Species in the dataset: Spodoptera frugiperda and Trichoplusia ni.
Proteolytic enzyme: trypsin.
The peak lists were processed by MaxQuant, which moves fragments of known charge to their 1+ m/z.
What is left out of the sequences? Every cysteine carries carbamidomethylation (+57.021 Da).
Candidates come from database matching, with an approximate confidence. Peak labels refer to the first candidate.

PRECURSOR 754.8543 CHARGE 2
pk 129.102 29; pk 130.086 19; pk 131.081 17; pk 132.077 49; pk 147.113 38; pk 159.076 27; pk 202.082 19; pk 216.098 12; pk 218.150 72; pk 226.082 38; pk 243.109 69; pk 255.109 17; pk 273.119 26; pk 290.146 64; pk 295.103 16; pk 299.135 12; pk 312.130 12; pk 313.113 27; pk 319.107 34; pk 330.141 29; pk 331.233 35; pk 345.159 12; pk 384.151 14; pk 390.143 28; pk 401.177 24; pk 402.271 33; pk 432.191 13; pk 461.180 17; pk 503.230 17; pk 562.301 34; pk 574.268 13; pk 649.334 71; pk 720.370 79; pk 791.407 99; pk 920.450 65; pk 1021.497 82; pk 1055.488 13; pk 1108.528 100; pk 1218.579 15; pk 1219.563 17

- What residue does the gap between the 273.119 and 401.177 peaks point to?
  The gap comes to 128.058. The residue that fits is glutamine (Q), residue mass 128.059.

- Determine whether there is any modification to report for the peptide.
  Negative.

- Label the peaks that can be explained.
  147.113: y1 +K
218.150: y2 +A
331.233: y3 +I
402.271: y4 +A
562.301: y5 +C
649.334: y6 +S
720.370: y7 +A
791.407: y8 +A
920.450: y9 +E
1021.497: y10 +T
1108.528: y11 +S
159.076: b2 +AS
273.119: b3 +N
401.177: b4 +Q
129.102: y1-H2O
130.086: y1-NH3
1218.579: y12-H2O
1219.563: y12-NH3
255.109: b3-H2O
384.151: b4-NH3
131.081: a2
202.082: SN internal
216.098: QS internal
243.109: NQ internal
312.130: SNQ-H2O internal
319.107: ASC internal
330.141: SNQ internal
345.159: CAI internal
390.143: AASC internal
432.191: SCAI internal

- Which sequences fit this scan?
  ASNQSTEAASCAIAK
Probability: 99%

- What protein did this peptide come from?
  WD repeat and FYVE domain-containing protein 3 isoform X1 (LOC118264938, A0A9R0EAD9, Spodoptera frugiperda), residues 103 to 117 (other genes whose proteins hold it: 2).

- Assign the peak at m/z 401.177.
  The m/z 401.177 peak is b4, meaning the first 4 residues (ASNQ), charge 1+.

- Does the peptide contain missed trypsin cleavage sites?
  There are none.

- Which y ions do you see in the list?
  y1, y2, y3, y4, y5, y6, y7, y8, y9, y10 and y11.